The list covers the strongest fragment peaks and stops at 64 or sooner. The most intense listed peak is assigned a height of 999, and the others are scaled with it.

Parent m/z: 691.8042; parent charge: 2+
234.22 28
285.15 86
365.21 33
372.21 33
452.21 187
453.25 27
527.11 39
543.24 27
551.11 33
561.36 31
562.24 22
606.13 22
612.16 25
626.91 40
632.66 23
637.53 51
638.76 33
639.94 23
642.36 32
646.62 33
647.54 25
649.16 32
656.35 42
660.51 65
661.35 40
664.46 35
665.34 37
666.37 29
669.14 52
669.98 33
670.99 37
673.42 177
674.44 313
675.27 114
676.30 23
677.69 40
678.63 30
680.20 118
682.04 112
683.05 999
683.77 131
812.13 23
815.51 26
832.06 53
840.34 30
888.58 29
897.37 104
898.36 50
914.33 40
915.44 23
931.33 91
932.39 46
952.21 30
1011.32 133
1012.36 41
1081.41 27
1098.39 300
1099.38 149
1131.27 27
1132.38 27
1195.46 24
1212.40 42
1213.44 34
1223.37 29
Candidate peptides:
* [Carbamidomethyl]-INSNGC[Carbamidomethyl]EVSMSK, leaning, 80%
Neutral mass: 1381.594 Da
Labelled peaks:
234.22 28 y2+
285.15 86 b2+
365.21 33 y3+
372.21 33 b3+
452.21 187 y4+
453.25 27 y4+ isotope
527.11 39 ?
543.24 27 b5+
551.11 33 y5+
561.36 31 ?
562.24 22 ?
606.13 22 ?
612.16 25 ?
626.91 40 ?
632.66 23 ?
637.53 51 ?
638.76 33 ?
639.94 23 ?
642.36 32 ?
646.62 33 ?
647.54 25 ?
649.16 32 ?
656.35 42 ?
660.51 65 ?
661.35 40 ?
664.46 35 ?
665.34 37 ?
666.37 29 ?
669.14 52 ?
669.98 33 ?
670.99 37 ?
673.42 177 ?
674.44 313 ?
675.27 114 ?
676.30 23 ?
677.69 40 ?
678.63 30 ?
680.20 118 y6+
682.04 112 ?
683.05 999 parent-H2O++
683.77 131 parent-NH3++
812.13 23 ?
815.51 26 ?
832.06 53 ?
840.34 30 y7+
888.58 29 ?
897.37 104 y8+
898.36 50 y8+ isotope
914.33 40 b8-NH3+
915.44 23 b8-NH3+ isotope
931.33 91 b8+
932.39 46 b8+ isotope
952.21 30 ?
1011.32 133 y9+
1012.36 41 y9+ isotope
1081.41 27 y10-NH3+
1098.39 300 y10+
1099.38 149 y10+ isotope
1131.27 27 ?
1132.38 27 ?
1195.46 24 y11-NH3+
1212.40 42 y11+
1213.44 34 y11+ isotope
1223.37 29 ?

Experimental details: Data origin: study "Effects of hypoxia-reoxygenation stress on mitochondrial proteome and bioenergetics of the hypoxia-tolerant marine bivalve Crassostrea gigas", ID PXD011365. organism=Magallana gigas. Experimental condition: material: gill mitochondria; extract: phosphoprotein-enriched mitochondrial proteins. enzyme=trypsin. Fragmented by CID. Low-resolution MS/MS; allow 0.5 m/z on fragment masses.